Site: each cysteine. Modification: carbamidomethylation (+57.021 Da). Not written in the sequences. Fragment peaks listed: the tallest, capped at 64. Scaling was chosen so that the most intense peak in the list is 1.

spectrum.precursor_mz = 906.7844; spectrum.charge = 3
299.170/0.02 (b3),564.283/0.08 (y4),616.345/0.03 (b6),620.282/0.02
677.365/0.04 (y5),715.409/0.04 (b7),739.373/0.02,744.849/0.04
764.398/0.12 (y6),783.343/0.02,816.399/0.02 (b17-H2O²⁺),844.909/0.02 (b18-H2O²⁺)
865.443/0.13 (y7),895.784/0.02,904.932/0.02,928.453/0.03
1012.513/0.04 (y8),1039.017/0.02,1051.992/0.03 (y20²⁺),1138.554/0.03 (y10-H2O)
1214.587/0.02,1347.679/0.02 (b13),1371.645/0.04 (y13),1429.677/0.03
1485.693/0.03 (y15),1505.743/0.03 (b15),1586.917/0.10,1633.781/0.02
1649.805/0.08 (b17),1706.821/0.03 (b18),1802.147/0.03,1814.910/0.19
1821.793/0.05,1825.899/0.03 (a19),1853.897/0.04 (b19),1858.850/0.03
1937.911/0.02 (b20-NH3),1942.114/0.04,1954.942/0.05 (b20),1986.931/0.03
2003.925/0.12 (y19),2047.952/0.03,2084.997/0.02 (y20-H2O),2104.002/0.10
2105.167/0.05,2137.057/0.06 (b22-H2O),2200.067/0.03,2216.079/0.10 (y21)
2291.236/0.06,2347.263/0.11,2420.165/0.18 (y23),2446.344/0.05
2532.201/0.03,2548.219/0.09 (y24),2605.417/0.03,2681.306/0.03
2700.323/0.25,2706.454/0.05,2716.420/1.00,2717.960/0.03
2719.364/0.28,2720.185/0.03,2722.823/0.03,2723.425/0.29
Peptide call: GLQGFLVFHSFGGGTGSGFTSLLM[Oxidation]ER - 99%
Modifications: oxidation on M24; Calculated monoisotopic mass: 2717.3272 Da; Intensity explained: 33%; Cleavage: one end was not made by the enzyme

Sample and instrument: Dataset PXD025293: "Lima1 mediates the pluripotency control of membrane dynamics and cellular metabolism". Taxonomy: Mus musculus. Sample conditions: treatment: proximity-dependent biotinylation of Lima1 interactors; extract: anti-biotin antibody enrichment of biotinylated peptides. Protein cleavage by trypsin. MS instrument: timsTOF Pro. Fragments with a clear isotope pattern were recalculated as singly charged ions.